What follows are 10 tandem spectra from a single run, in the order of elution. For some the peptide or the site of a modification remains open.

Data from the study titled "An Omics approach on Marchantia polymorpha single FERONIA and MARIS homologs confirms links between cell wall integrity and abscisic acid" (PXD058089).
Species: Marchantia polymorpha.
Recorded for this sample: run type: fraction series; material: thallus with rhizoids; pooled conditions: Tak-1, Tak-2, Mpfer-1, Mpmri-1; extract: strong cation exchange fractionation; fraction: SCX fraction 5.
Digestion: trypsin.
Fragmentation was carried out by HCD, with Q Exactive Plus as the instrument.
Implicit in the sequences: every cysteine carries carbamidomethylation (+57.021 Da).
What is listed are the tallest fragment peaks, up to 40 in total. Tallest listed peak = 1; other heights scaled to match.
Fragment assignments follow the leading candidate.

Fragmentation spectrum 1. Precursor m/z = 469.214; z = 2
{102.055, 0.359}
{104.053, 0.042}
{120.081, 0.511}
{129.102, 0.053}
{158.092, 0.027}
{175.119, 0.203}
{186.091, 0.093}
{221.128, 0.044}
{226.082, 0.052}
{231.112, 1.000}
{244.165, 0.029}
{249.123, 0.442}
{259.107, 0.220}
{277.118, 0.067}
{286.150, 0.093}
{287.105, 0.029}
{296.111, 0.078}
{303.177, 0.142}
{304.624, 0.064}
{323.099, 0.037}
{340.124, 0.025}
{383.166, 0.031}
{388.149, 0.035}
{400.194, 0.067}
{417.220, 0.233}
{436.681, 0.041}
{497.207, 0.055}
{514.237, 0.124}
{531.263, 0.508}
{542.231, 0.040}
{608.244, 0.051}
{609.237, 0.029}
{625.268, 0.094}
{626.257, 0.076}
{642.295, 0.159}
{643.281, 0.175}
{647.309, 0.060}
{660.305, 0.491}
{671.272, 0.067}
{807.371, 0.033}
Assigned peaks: y1 at 175.119, y2 at 303.177, y3 at 417.220, y4 at 531.263, y5 at 660.305, y6 at 807.371, b2 at 277.118, y1-NH3 at 158.092, y2-NH3 at 286.150, y3-NH3 at 400.194, y4-NH3 at 514.237, y5-H2O at 642.295, y5-NH3 at 643.281, b2-H2O at 259.107, b3-H2O at 388.149, a1 at 102.055, a2 at 249.123, F immonium at 120.081
Call: EFENNQR with an M+1 precursor - 99%
Modifications: none
Calculated mass: 935.4097 Da
Backbone bonds with an ion: 6 of 6

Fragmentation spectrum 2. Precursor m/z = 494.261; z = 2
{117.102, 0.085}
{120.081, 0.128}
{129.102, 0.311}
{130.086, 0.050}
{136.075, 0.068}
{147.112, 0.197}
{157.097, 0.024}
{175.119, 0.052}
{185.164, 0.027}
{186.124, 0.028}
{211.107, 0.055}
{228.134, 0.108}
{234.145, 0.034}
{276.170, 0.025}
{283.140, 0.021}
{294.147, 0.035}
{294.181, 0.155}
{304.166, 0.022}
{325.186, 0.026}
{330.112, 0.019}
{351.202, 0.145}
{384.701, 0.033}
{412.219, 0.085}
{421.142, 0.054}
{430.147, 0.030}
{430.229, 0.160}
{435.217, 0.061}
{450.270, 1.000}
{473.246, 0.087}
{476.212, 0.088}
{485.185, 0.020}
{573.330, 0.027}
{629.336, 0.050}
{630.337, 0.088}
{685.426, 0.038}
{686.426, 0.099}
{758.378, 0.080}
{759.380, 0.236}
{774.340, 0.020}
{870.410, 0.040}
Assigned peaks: y1 at 175.119, y5 at 473.246, y7 at 629.336, y8 at 758.378, b2 at 228.134, b2-NH3 at 211.107, y7 13C at 630.337, y8 13C at 759.380
Call: VQEGVGGPSR with an M+2 precursor - 80%

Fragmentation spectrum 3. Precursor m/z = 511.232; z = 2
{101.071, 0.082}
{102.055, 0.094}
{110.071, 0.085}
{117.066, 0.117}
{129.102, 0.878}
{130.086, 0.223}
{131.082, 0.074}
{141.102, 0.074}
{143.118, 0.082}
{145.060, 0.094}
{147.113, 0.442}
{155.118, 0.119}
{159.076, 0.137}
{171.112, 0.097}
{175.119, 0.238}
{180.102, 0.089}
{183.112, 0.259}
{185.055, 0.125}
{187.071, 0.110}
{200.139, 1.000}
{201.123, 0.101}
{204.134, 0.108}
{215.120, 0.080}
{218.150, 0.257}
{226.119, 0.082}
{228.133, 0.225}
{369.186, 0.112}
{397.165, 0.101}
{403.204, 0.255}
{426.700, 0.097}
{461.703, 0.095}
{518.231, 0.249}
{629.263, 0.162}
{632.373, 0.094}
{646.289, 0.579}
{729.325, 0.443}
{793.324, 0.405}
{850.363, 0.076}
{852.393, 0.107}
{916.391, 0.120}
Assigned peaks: y1 at 175.119, y3 at 403.204, y4 at 518.231, y5 at 646.289, y6 at 793.324, y6++ at 397.165, b2 at 228.133, y5-NH3 at 629.263, y6-CH4SO at 729.325, a2 at 200.139, Q immonium at 101.071
Call: NLM[Oxidation]QDNNR with an M+1 precursor - 99%
Modifications: oxidation on M3
Calculated mass: 1019.4454 Da
Backbone bonds with an ion: 5 of 7

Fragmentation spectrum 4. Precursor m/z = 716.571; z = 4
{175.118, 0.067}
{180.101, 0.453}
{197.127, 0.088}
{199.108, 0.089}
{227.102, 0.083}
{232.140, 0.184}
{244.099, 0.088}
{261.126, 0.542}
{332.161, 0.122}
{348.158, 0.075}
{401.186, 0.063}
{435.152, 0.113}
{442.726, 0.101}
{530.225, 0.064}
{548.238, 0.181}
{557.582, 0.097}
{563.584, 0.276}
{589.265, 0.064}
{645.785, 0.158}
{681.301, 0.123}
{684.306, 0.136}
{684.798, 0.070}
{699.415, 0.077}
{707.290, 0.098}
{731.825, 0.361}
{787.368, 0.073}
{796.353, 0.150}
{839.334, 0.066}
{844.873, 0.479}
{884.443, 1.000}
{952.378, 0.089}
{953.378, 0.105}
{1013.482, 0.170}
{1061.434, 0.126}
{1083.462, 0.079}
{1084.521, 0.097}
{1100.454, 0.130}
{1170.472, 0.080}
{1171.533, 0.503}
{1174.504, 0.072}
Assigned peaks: y1 at 175.118, y2 at 232.140, y6 at 589.265, y12++ at 645.785, y13++ at 681.301, y14++ at 731.825, y15++ at 796.353, y16++ at 844.873, y16+++ at 563.584, b9 at 1061.434
Call: DTENQTKEDLPETASVDREDGQGN[Deamidated]GR with an M+1 precursor - 40%

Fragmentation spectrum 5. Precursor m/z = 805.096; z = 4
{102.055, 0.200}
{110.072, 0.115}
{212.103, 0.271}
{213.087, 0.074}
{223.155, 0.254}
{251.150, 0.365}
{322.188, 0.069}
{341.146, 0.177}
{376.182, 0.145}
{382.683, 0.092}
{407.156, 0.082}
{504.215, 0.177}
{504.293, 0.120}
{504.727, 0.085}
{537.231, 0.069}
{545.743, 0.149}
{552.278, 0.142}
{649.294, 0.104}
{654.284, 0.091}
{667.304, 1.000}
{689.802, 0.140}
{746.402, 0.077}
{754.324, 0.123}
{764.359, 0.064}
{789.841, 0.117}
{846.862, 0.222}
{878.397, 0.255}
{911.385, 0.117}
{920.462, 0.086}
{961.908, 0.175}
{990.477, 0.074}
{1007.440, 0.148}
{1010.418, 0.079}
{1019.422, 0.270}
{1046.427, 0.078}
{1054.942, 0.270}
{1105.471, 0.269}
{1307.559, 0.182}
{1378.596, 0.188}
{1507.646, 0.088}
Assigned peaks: y3 at 376.182, y6 at 746.402, y8 at 990.477, y11 at 1307.559, y11++ at 654.284, y12 at 1378.596, y12++ at 689.802, y13 at 1507.646, y13++ at 754.324, y14++ at 789.841, y15++ at 846.862, y16++ at 911.385, y17++ at 961.908, y18++ at 1019.422, y19++ at 1054.942, y20++ at 1105.471, b2 at 251.150, b3 at 322.188, b5 at 552.278, b6 at 667.304, b7 at 764.359, b7++ at 382.683, b8 at 878.397, b9 at 1007.440, y18-H2O++ at 1010.418, y19-NH3++ at 1046.427, b6-H2O at 649.294, b10-H2O++ at 545.743, a2 at 223.155, internal-PN at 212.103, internal-DP at 213.087, internal-PNE at 341.146, E immonium at 102.055, H immonium at 110.072
Call: HIATEDPNETADTENAEASDDEDEIKNDK with an M+1 precursor - 99%
Modifications: none
Calculated mass: 3215.3498 Da
Backbone bonds with an ion: 19 of 28
Source protein: Endoplasmin homolog (AXG93_4324s1130, A0A176VZX9)

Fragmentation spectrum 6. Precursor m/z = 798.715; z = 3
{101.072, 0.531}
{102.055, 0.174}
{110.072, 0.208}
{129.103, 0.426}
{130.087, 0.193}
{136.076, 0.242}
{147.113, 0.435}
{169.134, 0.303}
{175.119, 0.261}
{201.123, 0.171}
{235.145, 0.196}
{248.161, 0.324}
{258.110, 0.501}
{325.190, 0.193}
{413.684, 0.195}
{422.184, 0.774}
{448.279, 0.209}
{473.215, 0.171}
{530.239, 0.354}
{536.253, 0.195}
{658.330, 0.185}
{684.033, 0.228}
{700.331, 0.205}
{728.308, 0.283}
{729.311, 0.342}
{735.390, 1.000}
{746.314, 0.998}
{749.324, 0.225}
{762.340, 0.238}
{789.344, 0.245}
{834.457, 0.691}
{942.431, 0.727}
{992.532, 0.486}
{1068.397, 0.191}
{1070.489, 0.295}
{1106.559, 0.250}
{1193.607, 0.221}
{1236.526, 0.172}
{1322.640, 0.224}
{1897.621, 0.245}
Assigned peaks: y1 at 147.113, y2 at 248.161, y4 at 448.279, y7 at 735.390, y8 at 834.457, y10 at 992.532, y11 at 1106.559, y12 at 1193.607, y13 at 1322.640, b5 at 530.239, b7 at 746.314, b8++ at 422.184, b9 at 942.431, b10 at 1070.489, b14++ at 729.311, y1-H2O at 129.103, y1-NH3 at 130.087, b7-H2O at 728.308, internal-TV at 201.123, internal-QE at 258.110, internal-PVQ at 325.190, Q immonium at 101.072, E immonium at 102.055, H immonium at 110.072
Call: SSFHASEPVQESNGTVGTETVTK with an M+2 precursor - 99%
Modifications: none
Calculated mass: 2391.1190 Da
Backbone bonds with an ion: 14 of 22

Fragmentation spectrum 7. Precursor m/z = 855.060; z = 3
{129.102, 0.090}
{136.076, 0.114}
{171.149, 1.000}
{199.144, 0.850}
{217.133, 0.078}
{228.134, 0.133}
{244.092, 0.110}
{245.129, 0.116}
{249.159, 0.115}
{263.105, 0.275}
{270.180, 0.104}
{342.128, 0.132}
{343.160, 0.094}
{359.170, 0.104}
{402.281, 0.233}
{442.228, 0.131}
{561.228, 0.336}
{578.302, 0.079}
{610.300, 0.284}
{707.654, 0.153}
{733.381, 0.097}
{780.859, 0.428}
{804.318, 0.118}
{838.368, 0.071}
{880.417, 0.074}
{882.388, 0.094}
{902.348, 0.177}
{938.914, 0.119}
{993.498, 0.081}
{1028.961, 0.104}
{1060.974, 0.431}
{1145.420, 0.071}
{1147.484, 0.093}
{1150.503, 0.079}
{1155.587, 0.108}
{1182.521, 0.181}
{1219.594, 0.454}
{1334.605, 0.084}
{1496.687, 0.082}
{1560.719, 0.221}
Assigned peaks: y3 at 402.281, y6 at 733.381, y7 at 880.417, y8 at 993.498, y10 at 1219.594, y10++ at 610.300, y11 at 1334.605, y13 at 1560.719, y13++ at 780.859, y14++ at 838.368, y16++ at 938.914, y18++ at 1060.974, y21++ at 1182.521, b2 at 199.144, b3 at 270.180, b5 at 442.228, y1-H2O at 129.102, y10-CH4SO++ at 578.302, a2 at 171.149, internal-PF-CO at 217.133, internal-VAG at 228.134, internal-AGD at 244.092, internal-PF at 245.129, internal-DPE at 342.128, internal-VAGD at 343.160, internal-PFN at 359.170, internal-PFNSD at 561.228
Call: VVAGDPFNSDPEDPELM[Oxidation]SEDVRK with an M+1 precursor - 99%
Modifications: oxidation on M17
Calculated mass: 2561.1592 Da
Backbone bonds with an ion: 12 of 22
Source protein: Mg-protoporphyrin IX chelatase (AXG93_698s1030, A0A176VEP4)

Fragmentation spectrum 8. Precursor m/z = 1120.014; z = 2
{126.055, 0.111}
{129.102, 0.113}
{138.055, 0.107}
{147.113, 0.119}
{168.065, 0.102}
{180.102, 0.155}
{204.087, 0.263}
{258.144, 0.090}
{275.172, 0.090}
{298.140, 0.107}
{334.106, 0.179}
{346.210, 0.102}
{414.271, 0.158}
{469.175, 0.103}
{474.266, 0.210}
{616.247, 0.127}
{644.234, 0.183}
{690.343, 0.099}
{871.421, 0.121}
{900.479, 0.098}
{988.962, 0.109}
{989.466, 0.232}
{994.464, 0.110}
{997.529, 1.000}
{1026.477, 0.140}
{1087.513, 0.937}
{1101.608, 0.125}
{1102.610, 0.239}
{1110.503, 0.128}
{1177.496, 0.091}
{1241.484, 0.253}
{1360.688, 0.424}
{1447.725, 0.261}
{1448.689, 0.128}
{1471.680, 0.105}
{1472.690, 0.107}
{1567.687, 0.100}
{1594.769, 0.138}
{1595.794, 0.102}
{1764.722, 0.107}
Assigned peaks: y1 at 147.113, y2 at 275.172, y3 at 346.210, y4 at 474.266, y6 at 690.343, y8 at 900.479, y9 at 997.529, y12 at 1360.688, y13 at 1447.725, y14 at 1594.769, y15++ at 871.421, y17++ at 1026.477, b3 at 334.106, b5 at 644.234, b10 at 1241.484, y1-H2O at 129.102, y2-NH3 at 258.144, b10-CH4SO at 1177.496, a5 at 616.247, precursor-CH4SO++ at 1087.513, precursor-H2O++ at 1110.503
Call: ADM[Oxidation]YFFSPEHPPLTDQAQK with an M+1 precursor - 99%
Modifications: oxidation on M3
Calculated mass: 2237.0099 Da
Backbone bonds with an ion: 13 of 18
Source protein: Clp R domain-containing protein (AXG93_1467s1190, A0A176WK36)

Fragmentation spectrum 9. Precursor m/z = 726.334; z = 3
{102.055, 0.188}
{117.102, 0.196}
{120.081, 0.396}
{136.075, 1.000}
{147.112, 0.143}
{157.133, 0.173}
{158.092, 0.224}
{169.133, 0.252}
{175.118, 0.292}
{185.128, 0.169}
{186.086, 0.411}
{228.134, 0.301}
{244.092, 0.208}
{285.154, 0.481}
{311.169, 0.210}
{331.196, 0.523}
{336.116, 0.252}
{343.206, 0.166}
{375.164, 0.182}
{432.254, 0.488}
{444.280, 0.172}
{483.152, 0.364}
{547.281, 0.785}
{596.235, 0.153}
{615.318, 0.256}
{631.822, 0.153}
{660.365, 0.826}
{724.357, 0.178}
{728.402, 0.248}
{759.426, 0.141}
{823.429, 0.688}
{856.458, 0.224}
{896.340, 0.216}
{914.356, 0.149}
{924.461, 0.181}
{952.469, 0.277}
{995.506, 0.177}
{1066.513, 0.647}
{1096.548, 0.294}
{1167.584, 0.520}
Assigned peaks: y1 at 175.118, y4 at 432.254, y5 at 547.281, y6 at 660.365, y7 at 823.429, y8 at 952.469, y9 at 1066.513, y11++ at 631.822, b3 at 336.116, b4 at 483.152, b5 at 596.235, b9 at 914.356, y1-NH3 at 158.092, b9-H2O at 896.340, internal-NE at 244.092, internal-PVN at 311.169, E immonium at 102.055, Y immonium at 136.075
Call: DGYM[Oxidation]ISSGSPVNEYIDSAVR with an M+1 precursor - 99%
Modifications: oxidation on M4
Calculated mass: 2174.9790 Da
Backbone bonds with an ion: 11 of 19

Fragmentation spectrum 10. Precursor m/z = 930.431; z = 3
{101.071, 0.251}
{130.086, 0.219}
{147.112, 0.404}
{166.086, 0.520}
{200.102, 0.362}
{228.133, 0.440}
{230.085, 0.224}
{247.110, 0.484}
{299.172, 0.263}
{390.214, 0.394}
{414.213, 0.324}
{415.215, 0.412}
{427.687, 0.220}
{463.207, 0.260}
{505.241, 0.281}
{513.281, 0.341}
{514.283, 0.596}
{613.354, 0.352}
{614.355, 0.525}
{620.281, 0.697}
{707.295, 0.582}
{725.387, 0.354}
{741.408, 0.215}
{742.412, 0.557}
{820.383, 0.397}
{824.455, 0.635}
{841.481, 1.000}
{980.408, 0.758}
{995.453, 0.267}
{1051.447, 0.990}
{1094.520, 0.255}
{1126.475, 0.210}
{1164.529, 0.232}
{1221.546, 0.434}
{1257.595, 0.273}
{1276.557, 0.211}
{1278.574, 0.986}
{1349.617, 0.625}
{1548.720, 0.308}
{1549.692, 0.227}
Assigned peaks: y1 at 147.112, y3 at 390.214, y4 at 505.241, y6 at 707.295, y7 at 820.383, y8 at 980.408, y9 at 1051.447, y10 at 1164.529, y11 at 1221.546, y12 at 1278.574, y13 at 1349.617, y15 at 1548.720, b2 at 247.110, b11 at 1126.475, y1-NH3 at 130.086, b16-NH3 at 1549.692, internal-AQ at 200.102, internal-NI at 228.133, internal-NIA at 299.172, Q immonium at 101.071
Call: VM[Oxidation]TTSFNGASNIAQAGGLACLSDDGWK with an M+2 precursor - 98%
Modifications: oxidation on M2
Calculated mass: 2786.2640 Da
Backbone bonds with an ion: 14 of 26
Source protein: Aminotransferase class I/classII large domain-containing protein (AXG93_4472s1000, A0A176VK80)